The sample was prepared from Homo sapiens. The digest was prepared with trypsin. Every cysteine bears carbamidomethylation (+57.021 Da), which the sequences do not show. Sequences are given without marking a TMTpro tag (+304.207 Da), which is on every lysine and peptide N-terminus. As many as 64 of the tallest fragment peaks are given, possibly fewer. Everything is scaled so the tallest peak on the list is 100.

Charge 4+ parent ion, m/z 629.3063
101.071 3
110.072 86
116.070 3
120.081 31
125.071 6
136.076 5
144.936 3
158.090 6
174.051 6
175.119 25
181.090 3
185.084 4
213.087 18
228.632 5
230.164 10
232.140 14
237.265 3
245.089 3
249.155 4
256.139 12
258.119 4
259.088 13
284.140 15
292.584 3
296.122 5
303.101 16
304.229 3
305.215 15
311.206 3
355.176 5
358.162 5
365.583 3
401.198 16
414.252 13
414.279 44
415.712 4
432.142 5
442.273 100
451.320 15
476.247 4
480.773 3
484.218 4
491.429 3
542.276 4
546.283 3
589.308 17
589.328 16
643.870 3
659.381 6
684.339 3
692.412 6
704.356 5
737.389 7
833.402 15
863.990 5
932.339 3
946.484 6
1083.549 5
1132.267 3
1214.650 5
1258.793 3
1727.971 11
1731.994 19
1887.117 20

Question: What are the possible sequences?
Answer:
1) HM[Oxidation]PDPWAEFHLEDIATER - 99%

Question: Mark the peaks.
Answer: 175.119 -> y1+; 476.247 -> y4+; 589.328 -> y5+; 704.356 -> y6+; 833.402 -> y7+; 946.484 -> y8+; 1083.549 -> y9+; 542.276 -> y9++; 442.273 -> b1+; 589.308 -> b2+; 401.198 -> b4++; 737.389 -> b4-CH4SO+; 414.279 -> a1+; 213.087 -> int. PD; 284.140 -> int. PW; 355.176 -> int. PWA; 358.162 -> int. LED; 484.218 -> int. PWAE; 110.072 -> H immonium; 120.081 -> F immonium; 305.215 -> whole tag